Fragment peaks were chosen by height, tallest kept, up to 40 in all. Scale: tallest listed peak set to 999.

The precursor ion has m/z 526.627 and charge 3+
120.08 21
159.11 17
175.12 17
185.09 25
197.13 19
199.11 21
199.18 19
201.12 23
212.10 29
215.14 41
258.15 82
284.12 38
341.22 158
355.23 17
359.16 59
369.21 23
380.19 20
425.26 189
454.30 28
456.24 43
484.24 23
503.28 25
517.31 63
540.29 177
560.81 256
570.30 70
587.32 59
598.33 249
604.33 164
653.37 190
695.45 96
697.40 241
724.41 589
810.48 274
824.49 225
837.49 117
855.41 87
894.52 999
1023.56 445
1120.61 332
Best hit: SGLISPEGLAIDHIR (0.99)
PTMs: none
Monoisotopic mass: 1576.8573 Da
Cleavages seen: 11 of 14
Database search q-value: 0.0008
From protein: Nidogen-2 (NID2, Q14112)
Taxon: Homo sapiens
Stretches of unproven order: S1-L3, H13-I14
Peak labels: 175.12 [y1]; 185.09 [internal SP]; 201.12 [internal IS]; 258.15 [b3]; 284.12 [internal PEG]; 355.23 [internal GLAI]; 425.26 [y3]; 503.28 [y9-18^2]; 540.29 [y4]; 560.81 [y10^2]; 604.33 [y11^2]; 653.37 [y5]; 724.41 [y6]; 837.49 [y7]; 894.52 [y8]; 1023.56 [y9]; 1120.61 [y10]

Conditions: This sample is of Homo sapiens origin. Decellularized tissue sections; ECM enriched, solubilized in 8 M urea, reduced, alkylated, Lys-C and trypsin digested; label-free nanoUPLC-MS/MS (Orbitrap), Mascot search. Sample details: clinical group: ovarian cancer metastasis; extract: ECM enrichment, urea solubilization, trypsin digest. The protein sample was treated with trypsin for digestion. MS/MS acquired on Q Exactive.